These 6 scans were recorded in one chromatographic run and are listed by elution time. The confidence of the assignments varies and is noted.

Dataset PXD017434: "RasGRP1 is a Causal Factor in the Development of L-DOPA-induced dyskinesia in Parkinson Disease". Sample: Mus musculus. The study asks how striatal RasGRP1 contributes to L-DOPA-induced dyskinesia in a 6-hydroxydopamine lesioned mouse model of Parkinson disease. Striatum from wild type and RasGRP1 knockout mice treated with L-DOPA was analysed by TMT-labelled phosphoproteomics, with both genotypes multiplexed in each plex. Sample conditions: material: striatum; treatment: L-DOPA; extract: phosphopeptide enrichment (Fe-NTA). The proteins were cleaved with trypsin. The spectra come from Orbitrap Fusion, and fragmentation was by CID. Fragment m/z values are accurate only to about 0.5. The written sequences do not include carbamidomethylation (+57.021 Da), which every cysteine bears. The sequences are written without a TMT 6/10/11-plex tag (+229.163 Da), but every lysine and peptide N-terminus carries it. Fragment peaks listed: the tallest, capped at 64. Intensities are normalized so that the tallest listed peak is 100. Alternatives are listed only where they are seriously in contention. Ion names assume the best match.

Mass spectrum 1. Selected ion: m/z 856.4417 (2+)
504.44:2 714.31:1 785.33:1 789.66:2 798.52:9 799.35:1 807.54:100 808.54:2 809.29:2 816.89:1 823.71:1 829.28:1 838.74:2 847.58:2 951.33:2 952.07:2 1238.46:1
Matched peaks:
807.54 → p-H3PO4++
Potential peptides: {"ASHS(+79.97)TSQLSQK": "15%", "ASHSTS(+79.97)QLSQK": "15%", "ASHSTSQLS(+79.97)QK": "10%", "AS(+79.97)HSTSQLSQK": "10%", "other": "50%"}
The site of the modification is ambiguous.
Observed mass: 1710.869 Da

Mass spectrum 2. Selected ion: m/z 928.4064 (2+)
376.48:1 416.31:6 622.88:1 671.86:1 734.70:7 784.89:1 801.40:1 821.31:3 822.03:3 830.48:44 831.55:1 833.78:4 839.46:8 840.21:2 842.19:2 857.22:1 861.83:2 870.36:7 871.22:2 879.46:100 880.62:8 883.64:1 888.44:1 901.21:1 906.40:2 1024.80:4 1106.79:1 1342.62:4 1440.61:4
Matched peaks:
376.48 → y1
734.70 → y4
1440.61 → y9
416.31 → b2
1342.62 → y9-H3PO4
1024.80 → b7-H3PO4
879.46 → p-H3PO4++
Potential peptides: {"ADSRS(+79.97)ES(+79.97)PTCK": "40%", "ADS(+79.97)RSES(+79.97)PTCK": "40%", "ADS(+79.97)RS(+79.97)ESPTCK": "5%"}
The site of the modification is ambiguous.
Protein match: FXYD domain-containing ion transport regulator 7 (Fxyd7, P59648); Protein positions: 54-64; Observed mass: 1854.798 Da

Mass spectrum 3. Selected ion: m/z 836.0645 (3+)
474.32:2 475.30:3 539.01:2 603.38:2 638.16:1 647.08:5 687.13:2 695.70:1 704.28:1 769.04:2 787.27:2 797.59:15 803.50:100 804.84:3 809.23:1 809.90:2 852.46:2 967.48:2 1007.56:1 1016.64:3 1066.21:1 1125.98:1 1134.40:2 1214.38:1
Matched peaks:
475.30 → y2
474.32 → y4++
539.01 → y5++
647.08 → y7++
1214.38 → b8
1016.64 → b13++
967.48 → b13-H3PO4++
803.50 → p-H3PO4+++
Potential peptides: {"NSQEDS(+79.97)EDSEEKDVK": "70%", "NSQEDSEDS(+79.97)EEKDVK": "20%", "NS(+79.97)QEDSEDSEEKDVK": "5%"}
The site of the modification is ambiguous.
Protein match: Nuclear ubiquitous casein and cyclin-dependent kinase substrate 1 (Nucks1, Q80XU3); Protein positions: 53-67; Observed mass: 2505.172 Da

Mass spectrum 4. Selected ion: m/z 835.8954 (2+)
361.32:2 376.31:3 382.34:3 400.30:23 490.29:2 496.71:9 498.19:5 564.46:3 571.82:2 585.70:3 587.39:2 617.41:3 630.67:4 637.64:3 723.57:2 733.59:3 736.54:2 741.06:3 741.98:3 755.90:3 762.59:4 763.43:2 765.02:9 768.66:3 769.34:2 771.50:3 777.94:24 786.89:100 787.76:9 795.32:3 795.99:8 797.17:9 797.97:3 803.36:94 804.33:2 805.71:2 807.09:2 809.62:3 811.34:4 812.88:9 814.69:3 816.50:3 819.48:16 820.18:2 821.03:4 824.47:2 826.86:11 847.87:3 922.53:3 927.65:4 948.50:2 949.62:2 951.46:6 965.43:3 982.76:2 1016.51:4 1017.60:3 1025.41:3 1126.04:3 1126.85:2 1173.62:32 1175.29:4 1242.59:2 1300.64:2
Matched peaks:
361.32 → y3
490.29 → y4
819.48 → y7
1173.62 → y10
498.19 → b2
965.43 → b6
1242.59 → y11-H3PO4
400.30 → b2-H3PO4
824.47 → a5
786.89 → p-H3PO4++
826.86 → p-H2O++
Potential peptides: {"TS(+79.97)PQELSEEVSR": "95%"}
Protein match: E3 ubiquitin-protein ligase NEDD4-like (Nedd4l, Q8CFI0); Protein positions: 331-342; Observed mass: 1669.776 Da

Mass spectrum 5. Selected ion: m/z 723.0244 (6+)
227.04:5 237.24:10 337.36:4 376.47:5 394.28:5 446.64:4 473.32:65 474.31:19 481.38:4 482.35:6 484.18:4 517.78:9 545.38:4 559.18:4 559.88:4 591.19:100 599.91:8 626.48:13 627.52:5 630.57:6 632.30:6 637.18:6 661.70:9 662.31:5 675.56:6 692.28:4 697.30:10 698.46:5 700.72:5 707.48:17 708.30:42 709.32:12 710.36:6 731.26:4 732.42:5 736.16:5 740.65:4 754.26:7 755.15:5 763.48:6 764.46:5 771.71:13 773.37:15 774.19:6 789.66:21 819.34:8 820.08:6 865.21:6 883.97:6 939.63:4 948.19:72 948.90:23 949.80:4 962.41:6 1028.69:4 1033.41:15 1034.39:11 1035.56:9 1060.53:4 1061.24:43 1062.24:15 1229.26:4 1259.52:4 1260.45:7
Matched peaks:
376.47 → y1
473.32 → y2
237.24 → y2++
337.36 → y4++
394.28 → y6++
626.48 → y12++
697.30 → y14++
883.97 → b12++
948.19 → b13++
1061.24 → b15++
1060.53 → b16-H3PO4++
591.19 → b6++ or y11++
474.31 → y2 iso1
Potential peptides: {"AEPEKS(+79.97)EGAAEEQPEPAPAPEQEAAAPGPAAGGEAPK": "90%"}
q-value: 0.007; Protein match: Brain acid soluble protein 1 (Basp1, Q91XV3); Protein positions: 87-123; Observed mass: 4332.103 Da

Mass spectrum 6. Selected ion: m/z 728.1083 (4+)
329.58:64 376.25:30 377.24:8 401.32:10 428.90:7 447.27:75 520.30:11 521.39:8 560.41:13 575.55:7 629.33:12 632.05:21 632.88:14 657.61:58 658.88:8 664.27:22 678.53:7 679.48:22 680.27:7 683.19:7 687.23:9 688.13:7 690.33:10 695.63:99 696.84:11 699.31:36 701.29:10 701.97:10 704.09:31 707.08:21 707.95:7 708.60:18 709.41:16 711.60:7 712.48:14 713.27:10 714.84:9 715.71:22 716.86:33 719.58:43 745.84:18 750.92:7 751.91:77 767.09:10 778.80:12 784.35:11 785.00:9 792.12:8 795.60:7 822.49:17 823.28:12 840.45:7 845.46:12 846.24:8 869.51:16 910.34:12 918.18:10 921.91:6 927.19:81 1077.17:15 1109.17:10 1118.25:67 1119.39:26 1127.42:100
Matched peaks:
376.25 → y1
447.27 → y2
560.41 → y3
657.61 → y4
822.49 → b13++
1127.42 → b18++
910.34 → b7-H3PO4
704.09 → p-H3PO4++++
377.24 → y1 iso1
Potential peptides: {"LDNT(+79.97)PASPPRSPTEPSDT(+79.97)PIAK": "30%", "LDNT(+79.97)PASPPRSPTEPS(+79.97)DTPIAK": "15%", "LDNT(+79.97)PASPPRS(+79.97)PTEPSDTPIAK": "15%", "LDNT(+79.97)PAS(+79.97)PPRSPTEPSDTPIAK": "15%", "other": "25%"}
The site of the modification is ambiguous.
Observed mass: 2908.404 Da